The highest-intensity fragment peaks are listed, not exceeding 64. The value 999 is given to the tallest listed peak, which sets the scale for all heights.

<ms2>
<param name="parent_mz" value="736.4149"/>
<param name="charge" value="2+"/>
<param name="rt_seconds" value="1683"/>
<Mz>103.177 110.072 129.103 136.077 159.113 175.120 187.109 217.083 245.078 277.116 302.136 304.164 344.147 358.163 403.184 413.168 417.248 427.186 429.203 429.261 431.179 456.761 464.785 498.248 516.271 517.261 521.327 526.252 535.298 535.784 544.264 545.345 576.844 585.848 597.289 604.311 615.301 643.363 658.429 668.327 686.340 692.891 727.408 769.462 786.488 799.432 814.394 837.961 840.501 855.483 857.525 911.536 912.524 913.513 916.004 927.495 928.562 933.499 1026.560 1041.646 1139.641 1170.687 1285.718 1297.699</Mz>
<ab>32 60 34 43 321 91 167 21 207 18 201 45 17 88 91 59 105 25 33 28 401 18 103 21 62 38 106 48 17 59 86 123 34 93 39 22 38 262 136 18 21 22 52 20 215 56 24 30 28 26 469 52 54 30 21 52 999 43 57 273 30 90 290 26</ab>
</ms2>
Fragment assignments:
* 159.113 = a2
* 175.120 = y1
* 187.109 = b2
* 217.083 = int. DE-CO
* 245.078 = int. DE
* 302.136 = b3
* 304.164 = y2
* 344.147 = int. VDE
* 358.163 = int. DEI
* 403.184 = a4
* 413.168 = b4-H2O
* 417.248 = y3
* 429.203 = int. DEIA
* 429.261 = y7²⁺
* 431.179 = b4
* 464.785 = y8²⁺
* 516.271 = a5
* 521.327 = y9²⁺
* 526.252 = b5-H2O
* 544.264 = b5
* 545.345 = y4
* 576.844 = y10-H2O²⁺
* 585.848 = y10²⁺
* 597.289 = b6-H2O
* 615.301 = b6
* 643.363 = y11²⁺
* 658.429 = y5
* 668.327 = b7-H2O
* 686.340 = b7
* 692.891 = y12²⁺
* 727.408 = parent-H2O²⁺
* 769.462 = y6-NH3
* 786.488 = y6
* 814.394 = b8
* 840.501 = y7-NH3
* 857.525 = y7
* 911.536 = y8-NH3
* 928.562 = y8
* 1041.646 = y9
* 1170.687 = y10
* 1285.718 = y11
* 1297.699 = b12
Peptide candidates: {"SVDEIAAQLKLER": "99%"}
Mods: none
Molecular formula: C63H110N18O22
Monoisotopic mass: 1470.8042 Da
Bonds covered: 12 of 12
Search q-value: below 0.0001
Neutral mass: 1470.815 Da
Looks chimeric with: AVAHGVPMGLHIVQPDEALVR (3+), giving b6 535.298, y7 799.432, y8 927.495, b10 933.499, y9 1026.560, y10 1139.641

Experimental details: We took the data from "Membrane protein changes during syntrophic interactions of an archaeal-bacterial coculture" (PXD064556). Organisms in this study: Nitratidesulfovibrio vulgaris str. Hildenborough and Methanococcus maripaludis S2. Sample conditions: material: whole cells; medium: CCMA medium, anaerobic, 37 °C; time: stationary phase. The protease used was trypsin. The fragmentation method was HCD, and the measurements were made on Orbitrap Exploris 480.